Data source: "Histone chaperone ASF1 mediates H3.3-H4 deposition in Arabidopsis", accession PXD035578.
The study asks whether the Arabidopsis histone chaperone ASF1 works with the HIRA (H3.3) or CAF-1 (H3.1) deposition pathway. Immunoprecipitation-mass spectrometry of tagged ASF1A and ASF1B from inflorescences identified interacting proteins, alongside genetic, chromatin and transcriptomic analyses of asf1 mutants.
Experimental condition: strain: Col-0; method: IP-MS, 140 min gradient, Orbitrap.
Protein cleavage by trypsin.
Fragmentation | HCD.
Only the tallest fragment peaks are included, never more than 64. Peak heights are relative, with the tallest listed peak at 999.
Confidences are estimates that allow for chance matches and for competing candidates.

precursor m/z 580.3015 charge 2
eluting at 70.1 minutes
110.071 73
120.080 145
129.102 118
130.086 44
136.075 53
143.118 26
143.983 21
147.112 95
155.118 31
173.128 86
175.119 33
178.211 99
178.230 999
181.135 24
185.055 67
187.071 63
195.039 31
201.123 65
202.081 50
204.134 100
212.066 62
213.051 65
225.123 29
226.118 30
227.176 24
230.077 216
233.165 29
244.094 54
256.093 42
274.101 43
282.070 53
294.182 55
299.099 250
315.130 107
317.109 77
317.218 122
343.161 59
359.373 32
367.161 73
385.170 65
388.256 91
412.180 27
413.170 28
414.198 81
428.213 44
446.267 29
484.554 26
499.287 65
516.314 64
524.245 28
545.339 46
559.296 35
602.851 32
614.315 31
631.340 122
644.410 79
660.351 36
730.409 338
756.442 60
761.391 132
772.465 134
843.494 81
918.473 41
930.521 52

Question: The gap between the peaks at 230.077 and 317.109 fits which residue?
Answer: The gap equals 87.032 and corresponds to serine (S), which has a residue mass of 87.032.

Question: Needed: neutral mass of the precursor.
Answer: Taking the proton mass 1.00728 off the m/z and then multiplying by 2 gives 1158.588 Da.

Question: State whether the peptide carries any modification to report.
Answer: The answer is no.

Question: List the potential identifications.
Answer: DNSIVDQALGK, 0.99

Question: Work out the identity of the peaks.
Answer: 129.102: y1-H2O, 130.086: y1-NH3, 147.112: y1, 202.081: a2, 204.134: y2, 212.066: b2-H2O, 213.051: b2-NH3, 230.077: b2, 299.099: b3-H2O, 315.130: DQA internal, 317.109: b3, 317.218: y3, 343.161: VDQ internal, 388.256: y4, 412.180: b4-H2O, 413.170: b4-NH3, 414.198: VDQA internal, 428.213: DQAL internal, 499.287: y5-NH3, 516.314: y5, 614.315: y6-NH3, 631.340: y6, 730.409: y7, 843.494: y8, 930.521: y9

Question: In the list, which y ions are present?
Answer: y1, y2, y3, y4, y5, y6, y7, y8 and y9.

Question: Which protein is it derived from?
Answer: Large ribosomal subunit protein uL30x (RPL7C, P60039), residues 165 to 175; it is shared, with other genes numbering 1.